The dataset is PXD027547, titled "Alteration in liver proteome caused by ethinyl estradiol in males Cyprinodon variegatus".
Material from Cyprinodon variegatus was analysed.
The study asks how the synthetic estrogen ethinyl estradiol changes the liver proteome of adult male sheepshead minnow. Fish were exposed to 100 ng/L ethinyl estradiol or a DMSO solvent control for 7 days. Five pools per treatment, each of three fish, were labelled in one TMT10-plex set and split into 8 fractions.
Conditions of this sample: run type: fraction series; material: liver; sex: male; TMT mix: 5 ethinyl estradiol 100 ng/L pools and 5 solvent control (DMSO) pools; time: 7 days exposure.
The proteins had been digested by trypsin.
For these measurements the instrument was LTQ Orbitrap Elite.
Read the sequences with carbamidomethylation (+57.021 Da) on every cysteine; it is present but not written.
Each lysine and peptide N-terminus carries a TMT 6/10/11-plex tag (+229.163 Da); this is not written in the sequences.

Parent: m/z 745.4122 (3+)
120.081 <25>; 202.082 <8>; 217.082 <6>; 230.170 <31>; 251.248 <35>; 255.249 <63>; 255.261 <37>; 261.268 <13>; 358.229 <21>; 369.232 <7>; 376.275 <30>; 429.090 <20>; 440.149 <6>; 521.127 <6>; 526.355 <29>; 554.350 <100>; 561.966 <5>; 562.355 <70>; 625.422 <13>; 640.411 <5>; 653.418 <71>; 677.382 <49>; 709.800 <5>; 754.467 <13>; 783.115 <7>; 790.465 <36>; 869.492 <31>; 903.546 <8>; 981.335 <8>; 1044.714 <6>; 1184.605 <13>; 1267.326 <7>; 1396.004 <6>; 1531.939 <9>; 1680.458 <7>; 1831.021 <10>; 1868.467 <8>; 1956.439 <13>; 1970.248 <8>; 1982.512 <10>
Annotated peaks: 376.275 is y1, 562.355 is y2, 677.382 is y3, 790.465 is y4, 903.546 is y5, 358.229 is b2, 554.350 is b4, 653.418 is b5, 754.467 is b6, 869.492 is b7, 1184.605 is b10, 526.355 is a4, 625.422 is a5, 202.082 is int(NS), 217.082 is int(TD), 120.081 is immonium F, 230.170 is cleaved tag
Likeliest peptide: AGPVVTDNSNFILDWK
Estimated confidence: 99%
Alternatives: none
Molecular formula: C97[13C]8H162N22[15N]2O29; Calculated monoisotopic mass: 2233.2149 Da; Precursor error: -0.0 ppm; Share of listed intensity explained: 65%; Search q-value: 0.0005; Protein: Ribose-5-phosphate isomerase (A0A3Q2G9Y1)